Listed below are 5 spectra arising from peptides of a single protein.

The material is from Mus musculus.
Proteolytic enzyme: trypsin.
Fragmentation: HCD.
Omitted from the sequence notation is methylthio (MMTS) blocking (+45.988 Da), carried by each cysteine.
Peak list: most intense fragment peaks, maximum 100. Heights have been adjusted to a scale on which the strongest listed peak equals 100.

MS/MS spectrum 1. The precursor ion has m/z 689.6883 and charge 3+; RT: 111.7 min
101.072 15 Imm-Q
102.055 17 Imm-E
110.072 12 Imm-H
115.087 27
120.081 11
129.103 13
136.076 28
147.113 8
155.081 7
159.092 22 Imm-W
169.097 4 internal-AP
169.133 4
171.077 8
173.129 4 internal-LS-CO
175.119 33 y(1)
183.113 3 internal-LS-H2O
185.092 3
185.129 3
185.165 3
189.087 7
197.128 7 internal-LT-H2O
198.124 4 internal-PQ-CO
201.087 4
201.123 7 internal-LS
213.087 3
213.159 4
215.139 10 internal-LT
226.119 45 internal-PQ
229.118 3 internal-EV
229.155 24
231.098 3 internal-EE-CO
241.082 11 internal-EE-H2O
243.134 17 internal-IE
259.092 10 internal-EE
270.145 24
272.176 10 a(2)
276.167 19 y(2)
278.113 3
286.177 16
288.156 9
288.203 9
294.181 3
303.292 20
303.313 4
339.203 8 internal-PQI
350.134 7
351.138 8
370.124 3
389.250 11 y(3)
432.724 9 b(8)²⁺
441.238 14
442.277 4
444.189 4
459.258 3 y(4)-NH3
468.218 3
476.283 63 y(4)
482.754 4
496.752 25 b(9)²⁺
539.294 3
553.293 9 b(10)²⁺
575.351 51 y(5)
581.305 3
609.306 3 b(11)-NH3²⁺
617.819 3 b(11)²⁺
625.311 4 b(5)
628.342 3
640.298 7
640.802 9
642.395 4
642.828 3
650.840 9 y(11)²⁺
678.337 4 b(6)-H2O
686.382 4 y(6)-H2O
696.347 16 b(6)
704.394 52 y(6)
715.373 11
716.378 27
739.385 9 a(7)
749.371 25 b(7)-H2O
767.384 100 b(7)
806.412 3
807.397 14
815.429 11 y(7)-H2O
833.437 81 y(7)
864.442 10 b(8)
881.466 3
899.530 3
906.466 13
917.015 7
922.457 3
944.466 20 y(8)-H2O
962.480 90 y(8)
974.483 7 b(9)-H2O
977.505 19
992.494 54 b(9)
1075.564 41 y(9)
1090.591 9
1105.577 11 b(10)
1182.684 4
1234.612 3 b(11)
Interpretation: WLSHTAAPQIEEEVSLTR (secure, 98%)

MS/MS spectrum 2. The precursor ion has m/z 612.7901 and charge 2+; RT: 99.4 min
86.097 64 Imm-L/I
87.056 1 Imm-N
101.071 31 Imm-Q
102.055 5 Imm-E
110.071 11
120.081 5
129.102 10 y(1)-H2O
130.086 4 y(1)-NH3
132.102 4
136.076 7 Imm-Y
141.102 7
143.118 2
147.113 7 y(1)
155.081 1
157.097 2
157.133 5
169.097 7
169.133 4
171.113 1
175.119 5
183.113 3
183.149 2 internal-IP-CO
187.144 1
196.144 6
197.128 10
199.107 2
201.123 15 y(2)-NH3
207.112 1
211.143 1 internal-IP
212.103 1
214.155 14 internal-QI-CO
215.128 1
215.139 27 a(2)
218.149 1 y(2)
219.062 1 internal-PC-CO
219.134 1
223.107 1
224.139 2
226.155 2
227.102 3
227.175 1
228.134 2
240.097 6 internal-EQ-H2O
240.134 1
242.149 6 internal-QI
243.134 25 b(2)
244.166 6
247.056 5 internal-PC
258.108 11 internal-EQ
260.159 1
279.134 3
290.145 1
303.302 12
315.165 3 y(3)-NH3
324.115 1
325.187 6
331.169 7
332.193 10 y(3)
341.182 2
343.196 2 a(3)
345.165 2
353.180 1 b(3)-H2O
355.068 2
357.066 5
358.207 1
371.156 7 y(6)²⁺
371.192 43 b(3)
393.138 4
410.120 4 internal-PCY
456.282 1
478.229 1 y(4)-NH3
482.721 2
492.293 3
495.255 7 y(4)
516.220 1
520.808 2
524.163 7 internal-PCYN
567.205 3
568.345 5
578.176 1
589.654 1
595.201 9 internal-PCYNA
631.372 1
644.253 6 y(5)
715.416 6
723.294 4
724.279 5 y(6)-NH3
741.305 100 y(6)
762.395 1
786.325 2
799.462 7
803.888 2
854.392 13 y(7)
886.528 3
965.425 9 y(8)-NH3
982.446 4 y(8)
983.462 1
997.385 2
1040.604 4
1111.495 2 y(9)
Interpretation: IEQIPCYNAK (secure, 99%)

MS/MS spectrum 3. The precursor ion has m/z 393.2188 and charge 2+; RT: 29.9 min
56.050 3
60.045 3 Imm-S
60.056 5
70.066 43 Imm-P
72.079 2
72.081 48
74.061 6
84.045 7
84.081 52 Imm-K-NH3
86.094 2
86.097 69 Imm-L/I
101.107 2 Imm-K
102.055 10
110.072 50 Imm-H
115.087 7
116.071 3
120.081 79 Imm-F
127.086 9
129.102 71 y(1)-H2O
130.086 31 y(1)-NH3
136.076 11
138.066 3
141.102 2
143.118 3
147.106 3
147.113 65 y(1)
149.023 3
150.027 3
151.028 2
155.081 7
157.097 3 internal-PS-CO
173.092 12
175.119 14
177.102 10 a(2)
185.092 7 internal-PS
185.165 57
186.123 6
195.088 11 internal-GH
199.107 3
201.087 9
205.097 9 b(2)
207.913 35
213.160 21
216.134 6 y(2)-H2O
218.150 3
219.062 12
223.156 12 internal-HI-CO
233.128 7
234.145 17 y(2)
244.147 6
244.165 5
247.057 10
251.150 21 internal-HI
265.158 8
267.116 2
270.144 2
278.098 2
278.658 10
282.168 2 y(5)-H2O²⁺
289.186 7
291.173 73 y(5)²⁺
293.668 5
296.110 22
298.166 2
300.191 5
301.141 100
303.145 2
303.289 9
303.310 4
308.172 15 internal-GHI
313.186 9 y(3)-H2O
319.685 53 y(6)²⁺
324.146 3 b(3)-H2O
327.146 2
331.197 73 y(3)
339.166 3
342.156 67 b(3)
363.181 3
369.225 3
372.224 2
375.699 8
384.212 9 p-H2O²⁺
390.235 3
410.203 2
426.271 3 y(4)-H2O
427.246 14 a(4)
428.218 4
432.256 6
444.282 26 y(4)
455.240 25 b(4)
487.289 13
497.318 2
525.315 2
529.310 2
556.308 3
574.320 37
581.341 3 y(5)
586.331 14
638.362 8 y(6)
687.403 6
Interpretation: FGHIPSK (secure, 99%)

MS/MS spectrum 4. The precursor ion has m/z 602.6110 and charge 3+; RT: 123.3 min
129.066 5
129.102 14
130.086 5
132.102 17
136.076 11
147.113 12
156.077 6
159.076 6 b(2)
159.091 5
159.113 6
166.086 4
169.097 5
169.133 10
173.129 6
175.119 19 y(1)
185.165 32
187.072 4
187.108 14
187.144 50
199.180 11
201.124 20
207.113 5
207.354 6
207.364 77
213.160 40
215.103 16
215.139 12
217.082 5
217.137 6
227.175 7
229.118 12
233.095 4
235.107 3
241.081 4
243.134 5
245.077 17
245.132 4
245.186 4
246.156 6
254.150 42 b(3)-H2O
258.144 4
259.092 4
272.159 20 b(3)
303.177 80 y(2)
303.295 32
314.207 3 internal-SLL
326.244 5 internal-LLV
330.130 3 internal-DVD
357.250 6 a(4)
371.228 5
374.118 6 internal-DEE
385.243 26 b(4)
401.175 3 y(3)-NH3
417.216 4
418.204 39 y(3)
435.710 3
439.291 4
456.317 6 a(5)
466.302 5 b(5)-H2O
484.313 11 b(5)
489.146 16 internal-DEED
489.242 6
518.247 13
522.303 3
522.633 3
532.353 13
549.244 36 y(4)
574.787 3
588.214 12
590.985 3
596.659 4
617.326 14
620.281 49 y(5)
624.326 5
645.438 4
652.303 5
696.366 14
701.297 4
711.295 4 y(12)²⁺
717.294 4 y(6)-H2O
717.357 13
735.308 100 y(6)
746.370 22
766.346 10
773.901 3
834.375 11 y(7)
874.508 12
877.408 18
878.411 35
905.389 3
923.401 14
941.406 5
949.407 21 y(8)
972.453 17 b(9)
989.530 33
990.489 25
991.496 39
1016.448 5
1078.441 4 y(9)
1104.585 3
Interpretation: ASLLVDEEDVDAMDQR (secure, 99%)

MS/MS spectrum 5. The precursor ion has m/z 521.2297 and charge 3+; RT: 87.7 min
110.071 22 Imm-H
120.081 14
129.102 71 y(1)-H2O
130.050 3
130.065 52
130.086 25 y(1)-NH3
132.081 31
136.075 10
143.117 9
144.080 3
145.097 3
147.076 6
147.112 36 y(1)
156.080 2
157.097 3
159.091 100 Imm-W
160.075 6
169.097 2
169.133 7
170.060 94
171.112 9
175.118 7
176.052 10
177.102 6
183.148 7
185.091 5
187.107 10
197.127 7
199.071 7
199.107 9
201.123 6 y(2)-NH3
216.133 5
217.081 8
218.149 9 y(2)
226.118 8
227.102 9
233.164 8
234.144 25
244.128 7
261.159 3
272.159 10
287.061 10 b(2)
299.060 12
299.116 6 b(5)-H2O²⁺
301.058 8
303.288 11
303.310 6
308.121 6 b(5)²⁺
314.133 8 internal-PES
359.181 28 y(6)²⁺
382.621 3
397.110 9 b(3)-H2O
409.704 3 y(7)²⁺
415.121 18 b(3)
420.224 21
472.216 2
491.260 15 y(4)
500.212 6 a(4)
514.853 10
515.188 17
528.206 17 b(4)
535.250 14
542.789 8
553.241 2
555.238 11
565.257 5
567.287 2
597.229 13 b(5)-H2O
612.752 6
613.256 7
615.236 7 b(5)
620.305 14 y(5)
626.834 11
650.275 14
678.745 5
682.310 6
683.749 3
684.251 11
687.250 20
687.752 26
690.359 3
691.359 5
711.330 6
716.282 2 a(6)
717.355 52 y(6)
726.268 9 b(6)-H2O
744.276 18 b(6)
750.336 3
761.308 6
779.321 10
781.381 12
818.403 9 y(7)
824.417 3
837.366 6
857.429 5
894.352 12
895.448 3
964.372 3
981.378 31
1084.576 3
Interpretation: HCQLSETPESWAK (secure, 99%)

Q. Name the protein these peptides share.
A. Nuclear pore complex protein Nup98-Nup96 (Nup98, Q6PFD9).